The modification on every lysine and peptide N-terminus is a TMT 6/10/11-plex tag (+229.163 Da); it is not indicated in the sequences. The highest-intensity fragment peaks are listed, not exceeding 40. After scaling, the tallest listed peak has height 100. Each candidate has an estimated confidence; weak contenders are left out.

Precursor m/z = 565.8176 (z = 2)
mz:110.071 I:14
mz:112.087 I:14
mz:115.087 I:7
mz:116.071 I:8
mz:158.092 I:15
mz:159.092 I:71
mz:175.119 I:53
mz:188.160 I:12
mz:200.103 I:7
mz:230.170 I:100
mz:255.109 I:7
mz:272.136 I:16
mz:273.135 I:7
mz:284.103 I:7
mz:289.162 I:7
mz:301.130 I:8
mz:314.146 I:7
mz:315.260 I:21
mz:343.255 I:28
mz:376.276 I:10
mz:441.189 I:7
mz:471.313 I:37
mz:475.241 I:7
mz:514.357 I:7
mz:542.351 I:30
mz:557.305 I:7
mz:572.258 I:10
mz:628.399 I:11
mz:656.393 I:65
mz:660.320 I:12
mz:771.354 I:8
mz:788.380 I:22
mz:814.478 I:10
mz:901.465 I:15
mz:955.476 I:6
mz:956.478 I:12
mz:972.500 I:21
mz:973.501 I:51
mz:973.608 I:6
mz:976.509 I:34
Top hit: LQANWNR (firm)
PTMs: only the fixed ones
Molecular formula: C47[13C]4H80N15[15N]O13
Monoisotopic mass: 1129.6195 Da
Error: +1.0 ppm
Explained intensity: 71%
Species: Homo sapiens
Observed mass: 1129.621 Da
Residues whose order the peaks leave open: none
Peak labels: [(112.09, "imm. R-17"), (158.09, "y1-17"), (159.09, "imm. W"), (175.12, "y1"), (200.10, "QA internal"), (230.17, "cleaved tag"), (272.14, "y2-17"), (273.14, "NW-28 internal"), (289.16, "y2"), (301.13, "NW internal"), (314.15, "QAN internal"), (315.26, "a1"), (343.26, "b1"), (471.31, "b2"), (475.24, "y3"), (514.36, "a3"), (542.35, "b3"), (557.31, "precursor-17^2"), (572.26, "y4-17"), (628.40, "a4"), (656.39, "b4"), (660.32, "y5"), (771.35, "y6-17"), (788.38, "y6")]

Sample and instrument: The sample was prepared from Homo sapiens. Sample details: strain: HUDEP2; material: cells; mixed conditions: wild type and HBB knockout. Protein cleavage by trypsin. The measurements used LTQ Orbitrap as the mass spectrometer and HCD for fragmentation.